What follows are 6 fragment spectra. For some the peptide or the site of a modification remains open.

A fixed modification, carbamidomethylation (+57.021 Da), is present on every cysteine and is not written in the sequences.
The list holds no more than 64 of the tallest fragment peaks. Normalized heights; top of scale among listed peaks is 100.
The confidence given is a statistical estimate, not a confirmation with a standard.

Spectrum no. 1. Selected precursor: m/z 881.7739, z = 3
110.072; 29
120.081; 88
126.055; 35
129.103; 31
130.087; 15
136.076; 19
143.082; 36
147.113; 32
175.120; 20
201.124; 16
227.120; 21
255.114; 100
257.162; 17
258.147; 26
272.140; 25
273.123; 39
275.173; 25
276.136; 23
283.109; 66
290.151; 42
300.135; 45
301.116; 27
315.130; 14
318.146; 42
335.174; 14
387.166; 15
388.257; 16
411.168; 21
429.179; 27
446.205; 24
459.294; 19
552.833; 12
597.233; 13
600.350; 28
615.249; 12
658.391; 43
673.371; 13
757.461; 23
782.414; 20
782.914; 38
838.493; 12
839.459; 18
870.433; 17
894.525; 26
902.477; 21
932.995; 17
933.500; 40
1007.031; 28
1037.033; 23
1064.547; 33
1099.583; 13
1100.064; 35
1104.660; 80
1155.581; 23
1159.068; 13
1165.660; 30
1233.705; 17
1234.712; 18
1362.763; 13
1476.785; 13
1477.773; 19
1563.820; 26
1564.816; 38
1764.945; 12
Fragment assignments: 147.113: y1 +K | 275.173: y2 +Q | 388.257: y3 +L | 459.294: y4 +A | 658.391: y6 +AQ | 757.461: y7 +V | 894.525: y8 +H | 1104.660: y10 +PL | 552.833: y10 2+ | 1233.705: y11 +E | 1476.785: y13 +DQ | 1563.820: y14 +S | 782.414: y14 2+ | 932.995: y17 2+ +TSL | 318.146: b2 +(ac)-QF | 446.205: b3 +Q | 129.103: y1-H2O | 130.087: y1-NH3 | 257.162: y2-H2O | 258.147: y2-NH3 | 300.135: b2-H2O | 301.116: b2-NH3 | 429.179: b3-NH3 | 615.249: b5-NH3 | 143.082: a1 | 290.151: a2 | 201.124: internal-SL | 276.136: internal-FQ | 315.130: internal-QAD | 110.072: immonium H | 120.081: immonium F | 1234.712: y11 iso1 | 1564.816: y14 iso1
Rank 1: (ac)-QFQADFTSLSDQEPLHVAQALQK
Posterior probability: 75%

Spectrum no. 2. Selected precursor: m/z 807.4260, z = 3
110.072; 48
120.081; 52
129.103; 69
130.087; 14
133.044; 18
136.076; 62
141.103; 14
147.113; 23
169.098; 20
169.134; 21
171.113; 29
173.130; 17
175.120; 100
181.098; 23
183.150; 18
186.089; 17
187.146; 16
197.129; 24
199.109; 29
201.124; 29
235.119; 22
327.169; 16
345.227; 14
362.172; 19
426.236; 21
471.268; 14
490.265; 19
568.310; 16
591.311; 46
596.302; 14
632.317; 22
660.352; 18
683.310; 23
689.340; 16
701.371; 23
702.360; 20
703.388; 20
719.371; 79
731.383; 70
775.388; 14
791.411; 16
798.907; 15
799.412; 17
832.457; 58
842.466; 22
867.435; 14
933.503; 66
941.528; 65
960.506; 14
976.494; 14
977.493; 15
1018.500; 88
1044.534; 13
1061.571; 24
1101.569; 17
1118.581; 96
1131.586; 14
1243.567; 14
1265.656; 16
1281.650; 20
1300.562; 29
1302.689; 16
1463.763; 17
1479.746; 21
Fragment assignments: 175.120: y1 +R | 490.265: y4 +TVD | 591.311: y5 +T | 719.371: y6 +Q | 832.457: y7 +I | 933.503: y8 +T | 1061.571: y9 +Q | 1118.581: y10 +G | 1265.656: y11 +F | 1479.746: y13 +P(ox)T | 197.129: b2 +VP | 426.236: b4 +TQ | 660.352: b6 +PH | 731.383: b7 +A | 941.528: b9 +PI | 471.268: b9 2+ | 1302.689: b12 +P(ox)TF | 1044.534: y9-NH3 | 1101.569: y10-NH3 | 169.134: a2 | 703.388: a7 | 141.103: internal-AP-CO | 169.098: internal-AP | 171.113: internal-PT-CO | 173.130: internal-TV-CO | 181.098: internal-PT-H2O | 186.089: internal-GQ | 199.109: internal-PT | 201.124: internal-TV | 235.119: internal-PH | 327.169: internal-PTQ | 362.172: internal-P(ox)TF | 632.317: internal-PTQPHA | 110.072: immonium H | 120.081: immonium F
Rank 1: VPTQPHAPIP(ox)TFGQTIQTTVDR
Posterior probability: 70%

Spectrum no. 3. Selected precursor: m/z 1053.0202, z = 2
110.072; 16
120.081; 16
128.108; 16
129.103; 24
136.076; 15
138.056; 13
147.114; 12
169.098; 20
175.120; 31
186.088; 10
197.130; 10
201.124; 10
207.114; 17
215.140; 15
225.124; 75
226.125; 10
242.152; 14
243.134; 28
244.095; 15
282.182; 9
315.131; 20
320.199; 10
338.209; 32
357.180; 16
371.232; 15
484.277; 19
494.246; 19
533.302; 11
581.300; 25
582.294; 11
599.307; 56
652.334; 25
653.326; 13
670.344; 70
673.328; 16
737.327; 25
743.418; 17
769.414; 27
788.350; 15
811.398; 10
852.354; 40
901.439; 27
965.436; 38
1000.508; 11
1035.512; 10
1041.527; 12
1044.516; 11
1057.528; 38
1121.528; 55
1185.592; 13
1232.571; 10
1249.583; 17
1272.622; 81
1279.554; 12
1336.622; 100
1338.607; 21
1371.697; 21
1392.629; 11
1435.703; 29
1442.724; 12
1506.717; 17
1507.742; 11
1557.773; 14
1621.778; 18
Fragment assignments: 175.120: y1 +R | 494.246: y4 +M(ox)AT | 737.327: y6 +QD | 852.354: y7 +D | 965.436: y8 +I | 1121.528: y10 +GV | 1249.583: y11 +Q | 1336.622: y12 +S | 1435.703: y13 +V | 1506.717: y14 +A | 1621.778: y15 +D | 243.134: b2 +(ac)-LS | 484.277: b4 +LQ | 599.307: b5 +D | 670.344: b6 +A | 769.414: b7 +V | 1041.527: b10 +SQG | 673.328: y6-CH4SO | 901.439: y8-CH4SO | 1000.508: y9-CH4SO | 1057.528: y10-CH4SO | 1185.592: y11-CH4SO | 1232.571: y11-NH3 | 1272.622: y12-CH4SO | 1371.697: y13-CH4SO | 1442.724: y14-CH4SO | 225.124: b2-H2O | 338.209: b3-H2O | 581.300: b5-H2O | 652.334: b6-H2O | 653.326: b6-NH3 | 128.108: a1 | 215.140: a2 | 1044.516: parent-NH3 2+ | 186.088: internal-QG | 201.124: internal-SL | 242.152: internal-LQ | 244.095: internal-QD | 315.131: internal-QDA | 357.180: internal-LQD
Rank 1: (ac)-LSLQDAVSQGVIDQDM(ox)ATR
Posterior probability: 80%

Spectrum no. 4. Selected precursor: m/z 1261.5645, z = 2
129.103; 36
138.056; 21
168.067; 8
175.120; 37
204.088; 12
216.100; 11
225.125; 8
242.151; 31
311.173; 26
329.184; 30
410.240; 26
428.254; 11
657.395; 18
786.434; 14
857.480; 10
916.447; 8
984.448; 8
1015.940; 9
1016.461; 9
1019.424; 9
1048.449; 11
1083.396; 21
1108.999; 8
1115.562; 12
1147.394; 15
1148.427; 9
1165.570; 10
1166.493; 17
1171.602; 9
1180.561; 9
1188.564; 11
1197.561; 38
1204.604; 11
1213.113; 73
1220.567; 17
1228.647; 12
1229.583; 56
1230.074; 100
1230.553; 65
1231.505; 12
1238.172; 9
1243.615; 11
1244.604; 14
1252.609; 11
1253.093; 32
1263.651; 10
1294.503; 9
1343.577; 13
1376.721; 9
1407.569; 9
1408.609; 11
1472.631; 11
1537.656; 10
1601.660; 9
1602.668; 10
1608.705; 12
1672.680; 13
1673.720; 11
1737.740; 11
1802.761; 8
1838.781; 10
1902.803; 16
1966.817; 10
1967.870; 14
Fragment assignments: 175.120: y1 +R | 1147.394: y9 | 1407.569: y11 +LF | 242.151: b2 +IQ | 329.184: b3 +S | 428.254: b4 +V | 657.395: b6 +KT | 786.434: b7 +E | 857.480: b8 +A | 1115.562: b10 +EE | 1228.647: b11 +L | 1601.660: y13-CH4SO | 1672.680: y14-CH4SO | 225.125: b2-NH3 | 311.173: b3-H2O | 410.240: b4-H2O | 1602.668: y13-CH4SO iso1
Rank 1: IQSVKTEAEELFGETM(diox)EM(ox)MDR
Posterior probability: 35%
Could also be: IQSVKTEAEELFGETM(diox)EMM(ox)DR (prob. 30%); IQSVKTEAEELFGETMEM(diox)M(ox)DR (prob. 25%)
From protein: Laminin subunit beta-3 (LAMB3, Q13751)
Protein positions: 1105-1125

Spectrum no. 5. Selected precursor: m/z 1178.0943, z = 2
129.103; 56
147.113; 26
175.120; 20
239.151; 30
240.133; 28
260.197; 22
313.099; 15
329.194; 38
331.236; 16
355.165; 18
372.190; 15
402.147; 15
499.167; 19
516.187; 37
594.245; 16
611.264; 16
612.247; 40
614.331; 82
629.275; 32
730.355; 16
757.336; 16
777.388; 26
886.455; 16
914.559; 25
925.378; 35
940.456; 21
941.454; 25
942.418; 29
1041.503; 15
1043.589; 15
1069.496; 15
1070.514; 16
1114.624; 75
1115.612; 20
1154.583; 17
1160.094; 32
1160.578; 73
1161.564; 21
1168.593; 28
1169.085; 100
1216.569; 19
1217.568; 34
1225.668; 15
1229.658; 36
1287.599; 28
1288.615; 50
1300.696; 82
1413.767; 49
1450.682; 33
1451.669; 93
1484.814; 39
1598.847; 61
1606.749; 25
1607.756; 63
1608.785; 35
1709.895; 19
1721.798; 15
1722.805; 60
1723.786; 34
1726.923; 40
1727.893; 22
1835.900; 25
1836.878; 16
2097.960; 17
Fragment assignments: 147.113: y1 +K | 260.197: y2 +L | 331.236: y3 +A | 914.559: y8 | 1043.589: y9 +E | 1114.624: y10 +A | 1229.658: y11 +D | 1300.696: y12 +A | 1413.767: y13 +I | 1484.814: y14 +A | 1598.847: y15 +N | 1726.923: y16 +Q | 402.147: b3 +(ac)-QCA | 516.187: b4 +N | 629.275: b5 +L | 757.336: b6 +Q | 942.418: b8 +NA | 129.103: y1-H2O | 1709.895: y16-NH3 | 313.099: b2-H2O | 499.167: b4-NH3 | 611.264: b5-H2O | 612.247: b5-NH3 | 925.378: b8-NH3 | 1169.085: parent-H2O 2+
Rank 1: (ac)-QCANLQNAIADAEQRGELALK
Posterior probability: 80%

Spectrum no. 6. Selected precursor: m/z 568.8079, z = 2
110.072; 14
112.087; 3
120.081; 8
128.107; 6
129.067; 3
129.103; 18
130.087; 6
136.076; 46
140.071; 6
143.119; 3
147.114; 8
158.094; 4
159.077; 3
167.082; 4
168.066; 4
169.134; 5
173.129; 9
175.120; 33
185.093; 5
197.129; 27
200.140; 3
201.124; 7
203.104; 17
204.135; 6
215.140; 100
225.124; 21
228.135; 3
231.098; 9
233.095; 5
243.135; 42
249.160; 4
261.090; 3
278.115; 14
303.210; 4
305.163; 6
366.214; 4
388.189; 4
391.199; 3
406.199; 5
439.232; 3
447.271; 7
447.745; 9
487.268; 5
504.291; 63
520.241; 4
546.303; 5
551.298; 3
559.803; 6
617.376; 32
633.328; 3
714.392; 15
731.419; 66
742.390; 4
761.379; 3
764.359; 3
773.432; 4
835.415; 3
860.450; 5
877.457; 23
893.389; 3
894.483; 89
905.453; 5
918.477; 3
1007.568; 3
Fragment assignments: 175.120: y1 +R | 447.271: y4 +GSK | 504.291: y5 +G | 617.376: y6 +L | 731.419: y7 +N | 366.214: y7 2+ | 894.483: y8 +Y | 447.745: y8 2+ | 1007.568: y9 +L | 243.135: b2 +(ac)-SL | 406.199: b3 +Y | 520.241: b4 +N | 633.328: b5 +L | 158.094: y1-NH3 | 487.268: y5-NH3 | 714.392: y7-NH3 | 877.457: y8-NH3 | 439.232: y8-NH3 2+ | 225.124: b2-H2O | 388.189: b3-H2O | 215.140: a2 | 559.803: parent-H2O 2+ | 200.140: internal-NL-CO | 228.135: internal-NL | 278.115: internal-YN | 391.199: internal-LYN | 112.087: immonium R-NH3 | 136.076: immonium Y
Rank 1: (ac)-SLYNLGGSKR
Posterior probability: 85%
Precursor error: +2.4 ppm
Bond coverage: 7 of 9
From protein: Keratin, type II cytoskeletal 5 (KRT5, P13647)
Protein positions: 64-73

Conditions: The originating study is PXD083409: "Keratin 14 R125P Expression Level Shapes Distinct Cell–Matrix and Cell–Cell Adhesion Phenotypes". organism=Homo sapiens. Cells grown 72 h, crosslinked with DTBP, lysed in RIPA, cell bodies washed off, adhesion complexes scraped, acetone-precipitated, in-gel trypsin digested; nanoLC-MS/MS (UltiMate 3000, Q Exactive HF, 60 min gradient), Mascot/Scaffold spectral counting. The protease used was trypsin. MS used: Q Exactive HF.